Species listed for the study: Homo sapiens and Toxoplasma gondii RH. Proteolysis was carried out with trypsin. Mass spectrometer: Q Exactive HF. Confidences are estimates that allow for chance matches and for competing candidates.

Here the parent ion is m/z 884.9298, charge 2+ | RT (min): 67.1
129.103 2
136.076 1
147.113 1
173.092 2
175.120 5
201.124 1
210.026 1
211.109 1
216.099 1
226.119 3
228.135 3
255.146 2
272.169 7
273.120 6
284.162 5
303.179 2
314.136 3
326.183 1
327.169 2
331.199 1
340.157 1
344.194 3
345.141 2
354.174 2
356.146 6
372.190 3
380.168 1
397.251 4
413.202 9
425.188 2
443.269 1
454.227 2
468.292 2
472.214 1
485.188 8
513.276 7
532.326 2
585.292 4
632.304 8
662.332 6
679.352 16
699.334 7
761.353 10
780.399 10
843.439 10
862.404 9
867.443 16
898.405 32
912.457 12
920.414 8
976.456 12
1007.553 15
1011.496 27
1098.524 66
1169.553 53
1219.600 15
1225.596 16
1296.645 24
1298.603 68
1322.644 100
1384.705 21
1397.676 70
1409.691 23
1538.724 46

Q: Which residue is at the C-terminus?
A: Residue: arginine (R).

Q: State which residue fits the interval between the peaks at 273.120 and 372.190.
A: The gap amounts to 99.070; the matching residue is valine (V) at residue mass 99.068.

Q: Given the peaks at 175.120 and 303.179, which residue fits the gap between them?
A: Taking the difference yields 128.059, in agreement with glutamine (Q), residue mass 128.059.

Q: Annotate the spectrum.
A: {"y1 +R": 175.120, "y2 +Q": 303.179, "y5 +AEE": 632.304, "y6 +E": 761.353, "y7 +H": 898.405, "y8 +L": 1011.496, "y9 +S": 1098.524, "y10 +A": 1169.553, "y11 +E": 1298.603, "y12 +V": 1397.676, "y12^2": 699.334, "b2 +TN": 216.099, "b3 +G": 273.120, "b4 +V": 372.190, "b5-NH3": 454.227, "a4": 344.194, "int SL": 201.124}

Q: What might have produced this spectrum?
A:
1. TNGVVEASLHEAEEQR - 99%

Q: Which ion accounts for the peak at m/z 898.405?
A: The ion observed at m/z 898.405 is y7. It represents the last 7 residues (HEAEEQR), charge 1+.

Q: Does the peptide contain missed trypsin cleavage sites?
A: No missed cleavages.

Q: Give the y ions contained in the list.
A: y1, y2, y5, y6, y7, y8, y9, y10, y11 and y12.